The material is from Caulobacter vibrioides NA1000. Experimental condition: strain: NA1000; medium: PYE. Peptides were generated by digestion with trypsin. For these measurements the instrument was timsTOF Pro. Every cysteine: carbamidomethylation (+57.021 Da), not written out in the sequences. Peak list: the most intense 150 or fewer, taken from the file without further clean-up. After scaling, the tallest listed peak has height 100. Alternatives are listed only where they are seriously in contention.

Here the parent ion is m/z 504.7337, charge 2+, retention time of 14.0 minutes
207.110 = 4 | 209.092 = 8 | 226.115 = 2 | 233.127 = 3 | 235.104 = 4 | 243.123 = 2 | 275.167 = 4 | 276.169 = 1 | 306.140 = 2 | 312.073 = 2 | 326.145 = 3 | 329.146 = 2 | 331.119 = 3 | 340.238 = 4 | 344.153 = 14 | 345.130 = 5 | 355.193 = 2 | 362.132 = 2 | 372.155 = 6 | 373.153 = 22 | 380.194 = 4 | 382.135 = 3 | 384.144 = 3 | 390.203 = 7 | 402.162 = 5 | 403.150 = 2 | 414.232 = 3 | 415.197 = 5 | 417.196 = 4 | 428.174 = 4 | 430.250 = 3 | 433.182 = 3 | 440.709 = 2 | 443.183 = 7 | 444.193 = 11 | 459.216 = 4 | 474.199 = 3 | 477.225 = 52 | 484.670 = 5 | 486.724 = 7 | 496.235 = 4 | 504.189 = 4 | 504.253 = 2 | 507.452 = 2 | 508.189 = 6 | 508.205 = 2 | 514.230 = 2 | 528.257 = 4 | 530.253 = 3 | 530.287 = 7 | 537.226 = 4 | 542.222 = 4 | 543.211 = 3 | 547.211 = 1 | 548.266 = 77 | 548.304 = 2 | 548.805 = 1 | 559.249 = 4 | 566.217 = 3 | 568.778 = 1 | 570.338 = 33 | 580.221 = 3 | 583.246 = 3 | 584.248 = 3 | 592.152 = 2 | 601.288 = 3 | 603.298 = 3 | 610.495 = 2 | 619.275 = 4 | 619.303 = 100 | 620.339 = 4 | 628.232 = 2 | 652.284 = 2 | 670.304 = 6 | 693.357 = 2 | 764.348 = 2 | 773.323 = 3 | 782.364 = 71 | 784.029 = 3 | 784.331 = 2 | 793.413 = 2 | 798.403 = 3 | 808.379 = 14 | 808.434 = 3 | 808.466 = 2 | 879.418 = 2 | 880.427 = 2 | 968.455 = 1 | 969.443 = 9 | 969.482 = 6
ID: EPYAASDGAK
Est. probability: 0.99
Not ruled out: none found
Modified residues: none | Calculated monoisotopic mass: 1007.4560 Da | Bond coverage: 7 of 9 | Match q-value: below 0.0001 | From protein: UDP-N-acetylglucosamine 4,6-dehydratase (CCNA_00233, A0A0H3C4S3)
Assignments:
- 209.09: b2-H2O
- 275.17: y3
- 276.17: y3+i
- 372.16: b3-H2O
- 390.20: y4
- 443.18: b4-H2O
- 459.22: y5-H2O
- 477.23: y5
- 514.23: b5-H2O
- 530.25: y6-H2O
- 548.27: y6
- 601.29: y7-H2O
- 619.28: b6
- 619.30: y7
- 764.35: y8-H2O
- 773.32: b8-H2O
- 782.36: y8
- 879.42: y9
- 880.43: y9+i